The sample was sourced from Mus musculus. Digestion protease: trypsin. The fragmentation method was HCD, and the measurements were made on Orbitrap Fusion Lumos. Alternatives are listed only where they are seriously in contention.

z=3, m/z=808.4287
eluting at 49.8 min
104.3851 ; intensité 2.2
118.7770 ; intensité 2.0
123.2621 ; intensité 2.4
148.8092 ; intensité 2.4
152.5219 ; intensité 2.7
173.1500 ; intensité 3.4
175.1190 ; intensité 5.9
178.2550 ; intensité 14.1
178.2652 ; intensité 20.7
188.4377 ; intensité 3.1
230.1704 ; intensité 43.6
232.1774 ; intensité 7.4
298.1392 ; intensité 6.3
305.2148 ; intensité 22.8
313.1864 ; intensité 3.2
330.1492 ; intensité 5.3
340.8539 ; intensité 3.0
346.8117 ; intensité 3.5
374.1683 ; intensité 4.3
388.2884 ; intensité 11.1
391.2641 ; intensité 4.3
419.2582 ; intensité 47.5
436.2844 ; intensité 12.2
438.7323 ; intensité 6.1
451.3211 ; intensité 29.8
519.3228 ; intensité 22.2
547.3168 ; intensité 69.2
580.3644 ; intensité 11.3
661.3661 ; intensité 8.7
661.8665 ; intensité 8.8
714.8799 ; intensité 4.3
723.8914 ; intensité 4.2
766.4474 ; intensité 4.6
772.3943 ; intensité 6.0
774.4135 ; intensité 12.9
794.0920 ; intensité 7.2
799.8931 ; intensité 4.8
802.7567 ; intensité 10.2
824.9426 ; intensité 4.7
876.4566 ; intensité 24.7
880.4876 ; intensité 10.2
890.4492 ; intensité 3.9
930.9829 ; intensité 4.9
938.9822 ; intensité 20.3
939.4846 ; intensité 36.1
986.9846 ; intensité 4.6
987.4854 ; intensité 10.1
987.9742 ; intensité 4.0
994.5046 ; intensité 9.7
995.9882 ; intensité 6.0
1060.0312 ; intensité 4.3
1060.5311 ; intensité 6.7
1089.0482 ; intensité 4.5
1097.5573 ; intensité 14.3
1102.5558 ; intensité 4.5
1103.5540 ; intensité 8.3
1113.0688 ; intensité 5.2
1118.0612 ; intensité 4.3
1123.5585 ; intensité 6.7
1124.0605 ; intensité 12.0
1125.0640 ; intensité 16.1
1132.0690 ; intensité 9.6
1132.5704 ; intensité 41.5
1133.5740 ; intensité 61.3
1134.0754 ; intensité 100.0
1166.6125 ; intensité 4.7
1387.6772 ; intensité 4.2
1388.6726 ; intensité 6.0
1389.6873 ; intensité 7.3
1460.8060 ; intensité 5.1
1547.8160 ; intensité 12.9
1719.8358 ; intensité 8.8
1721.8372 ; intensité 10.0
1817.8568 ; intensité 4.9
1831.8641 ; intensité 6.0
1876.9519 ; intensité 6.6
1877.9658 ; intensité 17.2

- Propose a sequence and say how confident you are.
  1. [+304.2071]-NQPMTPEAVRDNWEK[+304.2071] (high)

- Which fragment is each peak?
  298.1392 (internal PEA) | 305.2148 (cleaved tag) | 330.1492 (internal PMT) | 391.2641 (a(1)) | 419.2582 (b(1)) | 451.3211 (y(1)) | 519.3228 (a(2)) | 547.3168 (b(2)) | 580.3644 (y(2)) | 661.3661 (y(8)++) | 661.8665 (y(8)++ iso1) | 714.8799 (b(10)++) | 766.4474 (y(3)) | 772.3943 (b(11)++) | 774.4135 (y(10)++) | 802.7567 (prec-NH3+++) | 824.9426 (y(11)++) | 876.4566 (b(5)) | 880.4876 (y(4)) | 890.4492 (y(12)++) | 938.9822 (y(13)++) | 939.4846 (y(13)++ iso1) | 986.9846 (b(14)++) | 987.4854 (b(14)++ iso1) | 994.5046 (y(14)-NH3++) | 1102.5558 (b(7)) | 1547.8160 (y(10)) | 1876.9519 (y(13))

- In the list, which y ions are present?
  y1, y2, y3, y4, y8, y10, y11, y12 and y13.

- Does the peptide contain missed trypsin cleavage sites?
  1 skipped, after R10.